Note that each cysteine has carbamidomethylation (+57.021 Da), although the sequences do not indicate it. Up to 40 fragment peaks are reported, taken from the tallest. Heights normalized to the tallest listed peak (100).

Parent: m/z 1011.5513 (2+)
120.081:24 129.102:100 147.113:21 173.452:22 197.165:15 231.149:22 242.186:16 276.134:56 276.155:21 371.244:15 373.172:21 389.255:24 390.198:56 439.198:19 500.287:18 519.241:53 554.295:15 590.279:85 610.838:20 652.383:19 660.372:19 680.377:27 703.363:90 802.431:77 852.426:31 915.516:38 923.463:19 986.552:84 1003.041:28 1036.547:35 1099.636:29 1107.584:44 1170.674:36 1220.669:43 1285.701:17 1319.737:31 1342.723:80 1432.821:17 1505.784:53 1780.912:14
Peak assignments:
120.081	imm F
129.102	y(1)-H2O
147.113	y(1)
242.186	b(2)
276.134	int(FQ)
276.155	y(2)
371.244	b(3)-H2O
373.172	y(3)-NH3
389.255	b(3)
390.198	y(3)
439.198	int(FQY)
500.287	b(4)-NH3
519.241	y(4)
554.295	b(10)++
590.279	y(5)
610.838	b(11)++
652.383	a(5)
660.372	b(12)++
680.377	b(5)
703.363	y(6)
802.431	y(7)
852.426	b(7)
915.516	y(8)
923.463	b(8)
986.552	y(9)
1003.041	prec-NH3++
1036.547	b(9)
1099.636	y(10)
1107.584	b(10)
1170.674	y(11)
1220.669	b(11)
1285.701	y(12)
1319.737	b(12)
1342.723	y(13)
1432.821	b(13)
1505.784	y(14)
1780.912	y(16)
Candidate: KIFQYGDAIAIVLAENEK, probability 99%
Modifications: none | Calculated monoisotopic mass: 2021.0833 Da | Error: +2.3 ppm | Intensity explained: 96% | Cleavages seen: 16 of 17 | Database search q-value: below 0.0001 | Protein match: Aldehyde oxidoreductase (SMUL_2101, A0AA86AMD8) | Protein's organism: Sulfurospirillum multivorans | Precursor neutral mass: 2021.088 Da

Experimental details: The study's record names Sulfurospirillum multivorans and Sulfurospirillum cavolei NBRC 109482. Experimental condition: material: cells; extract: crude extract, short SDS gel cleanup. The digesting enzyme was trypsin. Acquisition details: instrument Orbitrap Fusion, fragmentation HCD.